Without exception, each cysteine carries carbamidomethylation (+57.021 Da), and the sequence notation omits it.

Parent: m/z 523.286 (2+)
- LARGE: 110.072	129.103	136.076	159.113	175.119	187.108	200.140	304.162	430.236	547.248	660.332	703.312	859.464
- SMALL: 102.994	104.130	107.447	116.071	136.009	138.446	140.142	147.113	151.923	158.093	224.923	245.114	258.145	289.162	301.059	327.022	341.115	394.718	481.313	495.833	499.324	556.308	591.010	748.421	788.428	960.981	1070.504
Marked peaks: {"y1": 175.119, "y2": 304.162, "y4": 547.248, "y5": 660.332, "y6": 788.428, "y6 2+": 394.718, "y7": 859.464, "y7 2+": 430.236, "b2": 187.108, "b3": 258.145, "b5": 499.324, "y1-NH3": 158.093, "b5-H2O": 481.313, "a2": 159.113, "internal AK": 200.140}
Best match: SVAKLQDER (high)
Elemental formula: C43H76N14O16
Explained intensity: 57%
Bonds covered: 6 of 8

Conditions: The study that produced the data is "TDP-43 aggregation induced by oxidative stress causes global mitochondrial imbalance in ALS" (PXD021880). Sample origin: Mus musculus. enzyme=trypsin. For these measurements the instrument was Q Exactive HF. Charge deconvolution was applied to those fragments whose charge was readable.